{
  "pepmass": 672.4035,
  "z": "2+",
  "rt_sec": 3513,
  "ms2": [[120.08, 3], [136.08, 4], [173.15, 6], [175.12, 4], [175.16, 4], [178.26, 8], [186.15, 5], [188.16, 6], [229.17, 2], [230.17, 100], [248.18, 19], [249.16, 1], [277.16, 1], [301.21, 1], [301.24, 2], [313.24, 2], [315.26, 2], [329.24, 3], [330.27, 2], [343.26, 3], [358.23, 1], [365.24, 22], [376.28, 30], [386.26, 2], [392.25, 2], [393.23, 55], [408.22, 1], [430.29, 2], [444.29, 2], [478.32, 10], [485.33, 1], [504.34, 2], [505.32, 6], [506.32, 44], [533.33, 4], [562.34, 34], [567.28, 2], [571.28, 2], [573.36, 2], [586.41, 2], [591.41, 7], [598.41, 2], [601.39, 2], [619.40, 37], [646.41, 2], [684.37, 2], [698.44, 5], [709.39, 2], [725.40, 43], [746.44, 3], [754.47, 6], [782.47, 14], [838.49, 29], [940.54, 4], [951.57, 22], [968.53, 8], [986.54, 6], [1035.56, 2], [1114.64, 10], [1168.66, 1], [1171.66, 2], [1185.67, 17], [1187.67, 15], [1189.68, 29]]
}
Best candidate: [TMT6plex]-YLLYGEK[TMT6plex]
How sure: 0.99
PTMs: a TMT 6/10/11-plex tag on the N-terminus and a TMT 6/10/11-plex tag on K7
Chemical formula: C59[13C]8H104N10[15N]2O16
Error: +1.6 ppm
Matched intensity: 71%
Backbone bonds with an ion: 6 of 6
Order taken from the database: none
Fragment assignments:
mz,ion
136.08,imm Y
230.17,whole tag
249.16,LY-CO internal
277.16,LY internal
365.24,a1
376.28,y1
393.23,b1
478.32,a2
505.32,y2
506.32,b2
562.34,y3
591.41,a3
601.39,b3-H2O
619.40,b3
725.40,y4
754.47,a4
782.47,b4
838.49,y5
940.54,a6
951.57,y6
968.53,b6

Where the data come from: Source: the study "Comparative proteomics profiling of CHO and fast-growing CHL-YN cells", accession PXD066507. Sample source (organism): Cricetulus griseus. RIPA lysis, DTT/iodoacetamide, SP3 cleanup, on-bead trypsin digestion, TMT10plex labelling, pooling, basic reversed-phase fractionation into 24 fractions; nanoLC C18 90 min gradient, Orbitrap Fusion Lumos, data-dependent top-15 HCD MS2. The protein sample was treated with trypsin for digestion. Instrument and fragmentation method: Orbitrap Fusion Lumos, HCD.